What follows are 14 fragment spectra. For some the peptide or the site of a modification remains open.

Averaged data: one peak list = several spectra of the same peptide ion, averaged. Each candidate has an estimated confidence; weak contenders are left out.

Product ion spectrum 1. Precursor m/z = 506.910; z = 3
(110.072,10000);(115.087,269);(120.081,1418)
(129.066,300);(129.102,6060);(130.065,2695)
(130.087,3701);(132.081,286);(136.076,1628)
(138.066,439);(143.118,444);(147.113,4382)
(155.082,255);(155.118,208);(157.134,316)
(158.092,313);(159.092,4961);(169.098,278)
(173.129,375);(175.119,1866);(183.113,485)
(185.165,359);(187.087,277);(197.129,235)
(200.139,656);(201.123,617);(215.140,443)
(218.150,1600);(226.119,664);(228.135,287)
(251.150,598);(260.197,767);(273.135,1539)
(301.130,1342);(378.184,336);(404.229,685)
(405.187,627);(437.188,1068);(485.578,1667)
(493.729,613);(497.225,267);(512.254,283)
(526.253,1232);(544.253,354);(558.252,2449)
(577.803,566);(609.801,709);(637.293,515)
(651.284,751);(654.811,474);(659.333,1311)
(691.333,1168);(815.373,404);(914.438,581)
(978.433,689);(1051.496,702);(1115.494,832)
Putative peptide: HYGRPM(+15.99)DIEWAK, 99%
Order not shown by the fragments: G3-D7
Peak assignments:
ion	m/z
imm. H	110.072
y1-H2O	129.102
imm. W	159.092
y1	147.113
y1-NH3	130.087
b9^2+	558.252
prec-CH4SO^3+	485.578
imm. Y	136.076
y2	218.150
a2	273.135
b2	301.130
y11-CH4SO^2+	659.333
y11^2+	691.333
b7^2+	437.188
b9	1115.494
b10^2+	651.284
y10^2+	609.801
b9-CH4SO	1051.496
y3	404.229
y2-H2O	200.139
y2-NH3	201.123
b8^2+	493.729
y10-CH4SO^2+	577.803
b4-NH3	497.225

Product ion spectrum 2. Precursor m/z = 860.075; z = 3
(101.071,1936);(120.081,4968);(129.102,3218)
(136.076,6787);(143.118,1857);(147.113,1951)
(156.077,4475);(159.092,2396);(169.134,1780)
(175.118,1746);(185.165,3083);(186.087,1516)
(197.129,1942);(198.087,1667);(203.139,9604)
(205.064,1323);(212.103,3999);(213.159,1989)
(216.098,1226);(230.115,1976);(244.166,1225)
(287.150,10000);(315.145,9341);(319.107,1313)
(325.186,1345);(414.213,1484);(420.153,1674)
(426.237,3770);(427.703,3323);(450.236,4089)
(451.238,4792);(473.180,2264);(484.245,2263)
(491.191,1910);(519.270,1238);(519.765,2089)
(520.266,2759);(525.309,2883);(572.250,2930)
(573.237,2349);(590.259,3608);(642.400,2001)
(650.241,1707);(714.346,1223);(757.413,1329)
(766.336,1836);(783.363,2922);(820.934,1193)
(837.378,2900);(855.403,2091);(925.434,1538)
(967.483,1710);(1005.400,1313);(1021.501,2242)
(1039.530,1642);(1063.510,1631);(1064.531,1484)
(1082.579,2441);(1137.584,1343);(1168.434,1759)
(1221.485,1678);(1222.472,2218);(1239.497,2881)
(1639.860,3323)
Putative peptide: GM(+15.99)NTAVGDEGGYAPNLGSNAEALAVIA, 90%
Order not shown by the fragments: G1-M2, G7-G11, Y12-A13, P14-V25, I26-A27
Peak assignments:
ion	m/z
y2	203.139
imm. Y	136.076
b6	590.259
b6-H2O	572.250
b13	1239.497
b6-NH3	573.237
b5-H2O	473.180
b13-NH3	1222.472
b5	491.191
b13-H2O	1221.485
b4	420.153
internal PNL	325.186
b2	205.064
b3	319.107
b11	1005.400

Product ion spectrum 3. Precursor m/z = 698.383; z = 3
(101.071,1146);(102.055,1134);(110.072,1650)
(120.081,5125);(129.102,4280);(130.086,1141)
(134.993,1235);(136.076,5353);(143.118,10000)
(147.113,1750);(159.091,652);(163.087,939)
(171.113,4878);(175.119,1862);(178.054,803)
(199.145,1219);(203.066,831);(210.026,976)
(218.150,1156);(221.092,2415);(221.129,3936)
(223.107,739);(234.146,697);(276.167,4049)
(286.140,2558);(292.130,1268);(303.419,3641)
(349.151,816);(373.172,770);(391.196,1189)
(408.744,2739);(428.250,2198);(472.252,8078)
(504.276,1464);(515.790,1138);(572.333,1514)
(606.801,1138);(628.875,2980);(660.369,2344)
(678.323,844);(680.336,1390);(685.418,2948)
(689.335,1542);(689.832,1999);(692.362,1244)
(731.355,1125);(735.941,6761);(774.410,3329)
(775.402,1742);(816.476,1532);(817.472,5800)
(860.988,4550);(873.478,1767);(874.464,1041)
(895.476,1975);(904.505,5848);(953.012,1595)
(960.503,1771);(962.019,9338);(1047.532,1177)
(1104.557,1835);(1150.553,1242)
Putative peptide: GLDSSYTLILVDGKRVNSR, 99%
Order not shown by the fragments: G1-L2, V11-D12, G13-S18
Peak assignments:
ion	m/z
a2	143.118
y17^2+	962.019
y13^2+	735.941
y16^2+	904.505
y14^2+	817.472
imm. Y	136.076
b2	171.113
y15^2+	860.988
y11^2+	628.875
y12^2+	685.418
y7^2+	408.744
b3	286.140
y1	175.119
y17-H2O^2+	953.012
y7	816.476
y10^2+	572.333
y9^2+	515.790
internal DS	203.066
b4	373.172

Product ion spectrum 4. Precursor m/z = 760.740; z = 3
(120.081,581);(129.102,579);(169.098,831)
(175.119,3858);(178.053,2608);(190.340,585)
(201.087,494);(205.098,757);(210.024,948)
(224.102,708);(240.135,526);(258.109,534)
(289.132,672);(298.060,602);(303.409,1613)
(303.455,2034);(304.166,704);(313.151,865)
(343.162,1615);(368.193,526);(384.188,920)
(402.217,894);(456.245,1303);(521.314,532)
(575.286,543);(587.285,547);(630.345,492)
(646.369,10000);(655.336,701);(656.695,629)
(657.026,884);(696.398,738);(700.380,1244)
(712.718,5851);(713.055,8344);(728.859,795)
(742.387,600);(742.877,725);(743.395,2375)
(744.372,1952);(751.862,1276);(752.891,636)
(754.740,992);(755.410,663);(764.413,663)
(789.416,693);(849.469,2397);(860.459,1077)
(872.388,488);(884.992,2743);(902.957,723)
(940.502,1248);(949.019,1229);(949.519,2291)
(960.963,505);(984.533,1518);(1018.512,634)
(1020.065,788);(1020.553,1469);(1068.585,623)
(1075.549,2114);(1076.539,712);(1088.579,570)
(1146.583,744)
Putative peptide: GSPAAQAGLQKDDVIIGVNRDR, 90%
Order not shown by the fragments: G1-S2, G8-L9, K11-D13, V14-D21
Peak assignments:
ion	m/z
y20^3+ iso1	713.055
y20^3+	712.718
y1	175.119
y16^2+	884.992
y15^2+	849.469
y17^2+ iso1	949.519
y18^2+	984.533
y19^2+ iso1	1020.553
y17-NH3^2+	940.502
y12^2+	700.380
y17^2+	949.019
prec-H2O^3+	754.740
b5	384.188
b4	313.151
y19^2+	1020.065
b3-H2O	224.102
y13-H2O^2+	755.410
y13^2+	764.413
y20^2+	1068.585
y9^2+	521.314
internal PAA	240.135
internal PAAQ	368.193

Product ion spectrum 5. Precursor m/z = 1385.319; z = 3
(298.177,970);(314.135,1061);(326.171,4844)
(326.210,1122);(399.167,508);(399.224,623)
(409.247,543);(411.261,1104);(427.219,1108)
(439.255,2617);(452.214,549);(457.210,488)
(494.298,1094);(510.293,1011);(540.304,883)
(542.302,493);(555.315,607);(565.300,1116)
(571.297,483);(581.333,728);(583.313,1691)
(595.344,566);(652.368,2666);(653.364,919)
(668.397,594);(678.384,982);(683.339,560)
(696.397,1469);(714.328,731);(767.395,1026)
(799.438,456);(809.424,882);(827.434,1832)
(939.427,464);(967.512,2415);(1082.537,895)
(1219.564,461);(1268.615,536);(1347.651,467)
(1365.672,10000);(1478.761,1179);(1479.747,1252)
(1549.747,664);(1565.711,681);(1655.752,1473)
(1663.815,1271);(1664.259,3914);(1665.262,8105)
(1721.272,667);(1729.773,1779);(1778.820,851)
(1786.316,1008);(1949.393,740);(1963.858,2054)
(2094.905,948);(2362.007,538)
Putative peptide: GVTPDIIMPTGNEETETGEKFEDNALPWDSIDAATYVK, 90%
Order not shown by the fragments: G1-I6, P9-G11, N12-E22, N24-A25, W28-D29, S30-I31, Y36-K38
Peak assignments:
ion	m/z
y12	1365.672
internal PDI	326.171
y30^2+	1664.259
y6	652.368
internal PDII	439.255
y9	967.512
b8	827.434
y31^2+	1729.773
b6	583.313
y30-NH3^2+	1655.752
b7	696.397
y15	1663.815
y13 iso1	1479.747
y13	1478.761
b6-H2O	565.300
internal TPDI	427.219
internal TPD	314.135
y7	767.395
y4	510.293
y32^2+	1786.316
b7-H2O	678.384
internal VTP	298.177
y6 iso1	653.364
b11	1082.537
b8-H2O	809.424
y16	1778.820
y5	581.333
y31-NH3^2+	1721.272
a6	555.315
a7	668.397
y12^2+	683.339
b5-H2O	452.214
y3	409.247
y11	1268.615
internal PWD	399.167
y12-H2O	1347.651
a8	799.438

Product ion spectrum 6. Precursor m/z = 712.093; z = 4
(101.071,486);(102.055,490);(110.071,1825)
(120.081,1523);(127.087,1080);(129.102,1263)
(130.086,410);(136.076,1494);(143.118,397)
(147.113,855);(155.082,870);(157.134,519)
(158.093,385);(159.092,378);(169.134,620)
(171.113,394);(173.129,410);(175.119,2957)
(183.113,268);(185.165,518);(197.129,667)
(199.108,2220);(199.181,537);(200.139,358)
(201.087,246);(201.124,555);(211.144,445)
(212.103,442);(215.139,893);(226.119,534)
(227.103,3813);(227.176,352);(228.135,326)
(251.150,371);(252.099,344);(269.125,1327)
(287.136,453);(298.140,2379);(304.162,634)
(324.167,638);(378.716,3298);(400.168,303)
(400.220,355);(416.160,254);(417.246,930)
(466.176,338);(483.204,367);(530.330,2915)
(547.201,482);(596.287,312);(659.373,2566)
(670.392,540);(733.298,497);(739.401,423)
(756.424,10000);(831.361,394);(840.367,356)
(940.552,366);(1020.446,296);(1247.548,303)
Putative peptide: GPNMM(+15.99)IDEDTHAHLTPEAIPELLER, 60% / GPNM(+15.99)MIDEDTHAHLTPEAIPELLER, 40%
Too few site-determining ions to place the modification firmly.
Peak assignments (top candidate):
ion	m/z
y6	756.424
internal PE	227.103
y6^2+	378.716
y1	175.119
y4	530.330
y5	659.373
internal PEA	298.140
internal TP	199.108
imm. H	110.071
b3	269.125
a2	127.087
y3	417.246
internal LT	215.139
b2	155.082
internal LT-H2O	197.129
y2	304.162
internal LL-CO	199.181
b13^2+	733.298
imm. E	102.055
b5	547.201
y2-NH3	287.136
internal IP	211.144
internal PN	212.103
y6-NH3	739.401
internal TP-CO	171.113
b15-H2O^2+	831.361
y1-NH3	158.093
internal HL	251.150
b5-CH4SO	483.204
y8	940.552
b15^2+	840.367
y3-NH3	400.220
internal LL	227.176
b3-NH3	252.099
b6-CH4SO	596.287
b4	400.168
internal EA	201.087

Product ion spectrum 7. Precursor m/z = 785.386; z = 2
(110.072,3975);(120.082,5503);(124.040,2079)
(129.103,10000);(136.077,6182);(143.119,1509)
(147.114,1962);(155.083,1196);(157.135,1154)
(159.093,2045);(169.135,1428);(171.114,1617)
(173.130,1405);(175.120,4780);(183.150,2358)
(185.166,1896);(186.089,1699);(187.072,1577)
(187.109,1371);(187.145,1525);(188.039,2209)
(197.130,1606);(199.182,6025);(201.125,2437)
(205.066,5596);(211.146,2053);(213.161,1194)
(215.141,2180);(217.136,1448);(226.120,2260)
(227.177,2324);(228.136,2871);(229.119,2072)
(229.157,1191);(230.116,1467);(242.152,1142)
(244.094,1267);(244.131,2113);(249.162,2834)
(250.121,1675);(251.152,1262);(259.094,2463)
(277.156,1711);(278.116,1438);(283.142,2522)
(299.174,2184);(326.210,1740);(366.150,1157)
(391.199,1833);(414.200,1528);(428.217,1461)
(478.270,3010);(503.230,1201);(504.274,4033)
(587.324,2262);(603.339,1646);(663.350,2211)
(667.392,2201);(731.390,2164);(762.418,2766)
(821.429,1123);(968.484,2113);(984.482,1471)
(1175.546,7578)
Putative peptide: GM(+15.99)INAVSFMVKVEE, 90%
Order not shown by the fragments: G1-M2, I3-A5, S7-M9, K11-E14
Peak assignments:
ion	m/z
b2	205.066
imm. F	120.082
y4	504.274
y2-H2O	259.094
y8	968.484
y5	603.339
b5	503.230

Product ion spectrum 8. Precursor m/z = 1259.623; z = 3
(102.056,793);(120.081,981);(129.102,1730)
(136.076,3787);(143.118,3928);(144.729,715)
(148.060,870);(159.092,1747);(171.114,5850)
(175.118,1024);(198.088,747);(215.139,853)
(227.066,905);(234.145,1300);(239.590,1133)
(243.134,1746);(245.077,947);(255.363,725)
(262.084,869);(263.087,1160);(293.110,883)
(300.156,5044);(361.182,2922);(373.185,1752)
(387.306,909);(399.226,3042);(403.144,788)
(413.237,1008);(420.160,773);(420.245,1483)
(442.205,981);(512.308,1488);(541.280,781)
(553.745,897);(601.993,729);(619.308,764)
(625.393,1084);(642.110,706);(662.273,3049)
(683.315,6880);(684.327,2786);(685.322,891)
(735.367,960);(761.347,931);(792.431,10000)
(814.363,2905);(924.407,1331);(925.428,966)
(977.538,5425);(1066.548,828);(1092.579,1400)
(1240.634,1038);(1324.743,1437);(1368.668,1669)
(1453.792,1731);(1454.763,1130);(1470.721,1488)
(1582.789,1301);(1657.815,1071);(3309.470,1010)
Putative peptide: GIEVLLLSDRIDEWMM(+15.99)NYLTEFDGKPFQSVSK, 45% / GIEVLLLSDRIDEWM(+15.99)MNYLTEFDGKPFQSVSK, 45%
Too few site-determining ions to place the modification firmly.
Peak assignments (top candidate):
ion	m/z
y7	792.431
b2	171.114
y9	977.538
b3	300.156
a2	143.118
imm. Y	136.076
b4	399.226
internal PFQ	373.185
imm. W	159.092
internal IE	243.134
b13	1453.792
y1-H2O	129.102
y12	1368.668
b5	512.308
y4	420.245
b12	1324.743
y10	1092.579
y14	1582.789
y2	234.145
b6	625.393
y31^3+	1240.634
imm. F	120.081
y13^2+	735.367
internal DE	245.077
internal DE-H2O	227.066
internal M(+15.99)N	262.084
internal LT	215.139
imm. E	102.056

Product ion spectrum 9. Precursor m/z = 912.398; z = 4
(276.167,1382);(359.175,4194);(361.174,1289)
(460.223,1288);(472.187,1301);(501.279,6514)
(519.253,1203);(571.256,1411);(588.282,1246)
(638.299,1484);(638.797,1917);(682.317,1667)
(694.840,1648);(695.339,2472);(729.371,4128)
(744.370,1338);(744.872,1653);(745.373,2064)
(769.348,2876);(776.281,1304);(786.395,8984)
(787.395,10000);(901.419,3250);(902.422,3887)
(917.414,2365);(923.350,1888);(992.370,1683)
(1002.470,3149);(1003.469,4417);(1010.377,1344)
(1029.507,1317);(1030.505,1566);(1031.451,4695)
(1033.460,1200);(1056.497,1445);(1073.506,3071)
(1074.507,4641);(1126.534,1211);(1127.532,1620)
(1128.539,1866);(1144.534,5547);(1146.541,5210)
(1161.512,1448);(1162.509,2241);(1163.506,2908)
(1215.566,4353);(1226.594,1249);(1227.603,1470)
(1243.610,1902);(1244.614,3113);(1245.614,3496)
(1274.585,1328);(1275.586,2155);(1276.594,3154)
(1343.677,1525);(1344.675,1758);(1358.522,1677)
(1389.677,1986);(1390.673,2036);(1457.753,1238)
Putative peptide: HDTSDYGFSYGAGLQFN(+0.98)PMENVALDFSYEQSR, 50% / HDTSDYGFSYGAGLQFNPMEN(+0.98)VALDFSYEQSR, 40%
Too few site-determining ions to place the modification firmly.
Peak assignments (top candidate):
ion	m/z
y9	1144.534
y8	1031.451
y10	1215.566
y6	769.348
b8	923.350
y9-NH3 iso1	1128.539
b9-H2O	992.370
b13	1358.522
y5	682.317
y9-NH3	1127.532
b9	1010.377
b7	776.281
y9-H2O	1126.534
y4	519.253

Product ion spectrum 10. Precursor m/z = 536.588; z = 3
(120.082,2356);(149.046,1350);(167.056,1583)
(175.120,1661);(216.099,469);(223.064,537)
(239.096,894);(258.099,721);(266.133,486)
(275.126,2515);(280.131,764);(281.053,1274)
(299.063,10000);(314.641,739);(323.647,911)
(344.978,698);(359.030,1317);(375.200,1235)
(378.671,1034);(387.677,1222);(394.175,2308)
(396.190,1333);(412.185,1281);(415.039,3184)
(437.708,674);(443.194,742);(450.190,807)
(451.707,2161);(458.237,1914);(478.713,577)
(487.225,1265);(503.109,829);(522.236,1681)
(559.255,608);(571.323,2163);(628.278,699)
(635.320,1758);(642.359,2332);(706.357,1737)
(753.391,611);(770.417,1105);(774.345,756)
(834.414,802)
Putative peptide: HHHFSQQALM(+15.99)AER, 99%
Order not shown by the fragments: A11-E12
Peak assignments:
ion	m/z
b2	275.126
imm. F	120.082
y6-CH4SO	642.359
b3-H2O	394.175
y5-CH4SO	571.323
b7^2+	451.707
y4-CH4SO	458.237
y5	635.320
y6	706.357
y4	522.236
y1	175.120
b3	412.185
b8^2+	487.225
y3	375.200
b6^2+	387.677
y7-CH4SO	770.417
b6-H2O^2+	378.671
b5^2+	323.647
y7	834.414
b4^2+	280.131
b6	774.345
b7-NH3^2+	443.194
b5-H2O^2+	314.641
b5-H2O	628.278
b4	559.255
b8-NH3^2+	478.713
internal SQ	216.099

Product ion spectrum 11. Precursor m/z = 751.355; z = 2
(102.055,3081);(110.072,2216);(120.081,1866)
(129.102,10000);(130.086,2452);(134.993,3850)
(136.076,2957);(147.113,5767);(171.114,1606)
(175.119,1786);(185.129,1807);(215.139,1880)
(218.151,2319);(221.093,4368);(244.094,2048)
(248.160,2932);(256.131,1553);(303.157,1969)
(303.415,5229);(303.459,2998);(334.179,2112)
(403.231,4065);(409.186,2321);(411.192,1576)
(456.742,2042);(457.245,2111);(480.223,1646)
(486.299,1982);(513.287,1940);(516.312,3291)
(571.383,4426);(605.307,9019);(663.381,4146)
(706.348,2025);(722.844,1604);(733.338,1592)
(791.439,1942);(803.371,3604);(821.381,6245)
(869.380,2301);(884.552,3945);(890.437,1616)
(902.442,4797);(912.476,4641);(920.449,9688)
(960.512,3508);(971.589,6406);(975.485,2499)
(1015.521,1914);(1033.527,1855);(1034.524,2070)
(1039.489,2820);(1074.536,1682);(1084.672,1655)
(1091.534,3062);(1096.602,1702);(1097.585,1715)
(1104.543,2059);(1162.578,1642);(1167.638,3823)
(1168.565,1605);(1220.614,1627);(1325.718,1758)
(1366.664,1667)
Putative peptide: GYIEGLEM(+15.99)LASM(+15.99)R, 90%
Order not shown by the fragments: G5-L6, E7-L9, S11-M12
Peak assignments:
ion	m/z
b2	221.093
imm. E	102.055
imm. Y	136.076
y9	1039.489
y9-CH4SO	975.485
y3	409.186
y7	869.380
b3	334.179
y10-CH4SO	1104.543
y1	175.119
y4	480.223
y12^2+	722.844

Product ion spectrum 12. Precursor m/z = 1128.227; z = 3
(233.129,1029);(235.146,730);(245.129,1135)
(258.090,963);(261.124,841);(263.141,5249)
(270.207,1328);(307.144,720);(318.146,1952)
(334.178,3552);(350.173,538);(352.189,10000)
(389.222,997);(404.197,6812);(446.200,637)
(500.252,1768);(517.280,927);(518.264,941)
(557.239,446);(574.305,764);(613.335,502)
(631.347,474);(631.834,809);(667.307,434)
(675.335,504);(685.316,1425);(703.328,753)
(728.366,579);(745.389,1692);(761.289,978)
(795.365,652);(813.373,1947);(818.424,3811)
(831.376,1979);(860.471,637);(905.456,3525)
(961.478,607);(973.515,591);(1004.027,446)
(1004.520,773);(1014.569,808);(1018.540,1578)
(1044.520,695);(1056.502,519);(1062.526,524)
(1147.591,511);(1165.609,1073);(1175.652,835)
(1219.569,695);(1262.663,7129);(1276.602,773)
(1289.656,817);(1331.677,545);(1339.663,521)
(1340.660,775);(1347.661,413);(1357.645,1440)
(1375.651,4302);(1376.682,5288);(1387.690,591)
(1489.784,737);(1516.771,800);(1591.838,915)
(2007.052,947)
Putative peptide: GTGTESGIQPQYGVPYGVTLN(+0.98)PFLSPFGLPC(+57.02)K, 99%
Order not shown by the fragments: G1-I8, P10-Q11, G13-V14, P15-V18, T19-N21, P26-F27, C31-K32
Peak assignments:
ion	m/z
y11	1262.663
y3	404.197
b14	1375.651
y7	818.424
y8	905.456
b9	831.376
internal PYG	318.146
b9-H2O	813.373
y4-NH3	500.252
y9	1018.540
b14-H2O	1357.645
b8-H2O	685.316
internal PF	245.129
y10	1165.609
internal PY-CO	233.129
internal PC(+57.02)	258.090
internal PYGVT	518.264
y4	517.280
y14	1591.838
internal PY	261.124
y11^2+	631.834
y18^2+	1004.520
y5	574.305
b8	703.328
y2	307.144
b12	1219.569
internal PQYG	446.200
y24-H2O^2+	1331.677
b11	1056.502
y10-H2O	1147.591
a8	675.335
internal PYGVTL	631.347
a14	1347.661

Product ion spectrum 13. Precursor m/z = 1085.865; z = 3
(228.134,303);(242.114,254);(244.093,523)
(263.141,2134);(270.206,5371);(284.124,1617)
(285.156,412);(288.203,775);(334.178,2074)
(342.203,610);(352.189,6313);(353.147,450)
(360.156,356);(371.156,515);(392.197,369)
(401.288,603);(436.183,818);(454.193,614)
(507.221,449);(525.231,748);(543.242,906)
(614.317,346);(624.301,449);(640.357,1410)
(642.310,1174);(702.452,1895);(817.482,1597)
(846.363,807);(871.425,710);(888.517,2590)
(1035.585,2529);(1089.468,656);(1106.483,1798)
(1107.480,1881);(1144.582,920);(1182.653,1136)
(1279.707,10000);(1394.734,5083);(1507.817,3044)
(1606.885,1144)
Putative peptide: GIN(+0.98)ESDM(+15.99)VLMPDASTAVIDPFFADSTLIIR, 60% / GIN(+0.98)ESDMVLM(+15.99)PDASTAVIDPFFADSTLIIR, 25%
Too few site-determining ions to place the modification firmly.
Peak assignments (top candidate):
ion	m/z
y11	1279.707
y12	1394.734
y13	1507.817
y8	888.517
y9	1035.585
y6	702.452
b10	1107.480
internal PDA	284.124
y7	817.482
y11^2+	640.357
y14	1606.885
y10	1182.653
internal PDASTA	543.242
y2	288.203
b10-H2O	1089.468
y3	401.288
internal PDAS	371.156
internal DPFF	507.221
internal PFF	392.197
internal DPF	360.156

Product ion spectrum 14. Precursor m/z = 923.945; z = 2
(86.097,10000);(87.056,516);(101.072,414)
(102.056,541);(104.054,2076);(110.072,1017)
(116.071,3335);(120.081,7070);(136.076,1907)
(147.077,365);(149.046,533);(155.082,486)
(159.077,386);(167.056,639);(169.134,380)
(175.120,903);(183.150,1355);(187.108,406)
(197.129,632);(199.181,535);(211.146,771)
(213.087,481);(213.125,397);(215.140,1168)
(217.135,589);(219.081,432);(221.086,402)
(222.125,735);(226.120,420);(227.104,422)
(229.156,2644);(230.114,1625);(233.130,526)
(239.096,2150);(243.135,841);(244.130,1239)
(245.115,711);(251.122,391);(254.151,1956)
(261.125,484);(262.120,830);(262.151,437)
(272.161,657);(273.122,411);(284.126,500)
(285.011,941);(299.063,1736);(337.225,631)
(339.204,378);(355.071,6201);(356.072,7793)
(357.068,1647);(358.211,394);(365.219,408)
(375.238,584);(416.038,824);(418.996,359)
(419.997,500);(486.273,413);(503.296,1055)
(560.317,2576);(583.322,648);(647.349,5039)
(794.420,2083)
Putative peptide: GTIIEM(+15.99)FNMFSGGALSR, 80% / GTIIEMFNM(+15.99)FSGGALSR, 15%
Too few site-determining ions to place the modification firmly.
Peak assignments (top candidate):
ion	m/z
imm. L/I	86.097
imm. F	120.081
y7	647.349
y6	560.317
y8	794.420
imm. M	104.054
b3-H2O	254.151
internal TI	215.140
y5	503.296
y1	175.120
internal IE	243.135
internal FN	262.120
b3	272.161
internal TI-H2O	197.129
y3	375.238
imm. E	102.056
imm. N	87.056
y2	262.151
y5-NH3	486.273
internal SGGA	273.122
y3-NH3	358.211
b2	159.077

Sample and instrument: Material from Escherichia coli was analysed. Ions fragmented via HCD.